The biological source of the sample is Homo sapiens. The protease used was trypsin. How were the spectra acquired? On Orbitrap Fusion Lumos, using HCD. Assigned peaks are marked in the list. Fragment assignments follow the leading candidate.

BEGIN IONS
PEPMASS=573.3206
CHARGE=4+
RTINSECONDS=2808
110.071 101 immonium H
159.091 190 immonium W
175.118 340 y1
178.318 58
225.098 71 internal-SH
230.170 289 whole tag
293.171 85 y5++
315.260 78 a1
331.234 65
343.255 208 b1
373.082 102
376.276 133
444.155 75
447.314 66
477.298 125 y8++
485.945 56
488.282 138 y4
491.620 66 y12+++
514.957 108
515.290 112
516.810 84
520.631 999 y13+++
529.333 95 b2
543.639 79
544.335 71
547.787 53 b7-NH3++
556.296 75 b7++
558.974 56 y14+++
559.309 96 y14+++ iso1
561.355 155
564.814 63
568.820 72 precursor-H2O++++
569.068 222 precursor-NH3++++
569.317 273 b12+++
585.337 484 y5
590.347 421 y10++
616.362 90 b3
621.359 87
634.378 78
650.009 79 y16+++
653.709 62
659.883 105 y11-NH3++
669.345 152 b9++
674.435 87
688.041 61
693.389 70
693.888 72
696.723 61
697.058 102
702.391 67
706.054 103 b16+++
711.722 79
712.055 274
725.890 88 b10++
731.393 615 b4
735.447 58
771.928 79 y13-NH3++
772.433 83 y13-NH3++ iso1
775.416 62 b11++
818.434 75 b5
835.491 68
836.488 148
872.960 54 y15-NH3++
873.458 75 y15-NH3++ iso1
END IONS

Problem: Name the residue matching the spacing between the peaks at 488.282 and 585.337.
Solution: Between the peaks lies a gap of 97.055, matching proline (P), for which the residue mass is 97.053.

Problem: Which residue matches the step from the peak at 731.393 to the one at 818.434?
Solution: A gap of 87.041 fits serine (S), residue mass 87.032.

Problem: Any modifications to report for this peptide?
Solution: Yes, the peptide bears a TMT 6/10/11-plex tag on the N-terminus and deamidation on N4.

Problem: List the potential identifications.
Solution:
1. [TMT6plex]-LWSN[Deamidated]SHRPELVRPALER: firm, 98%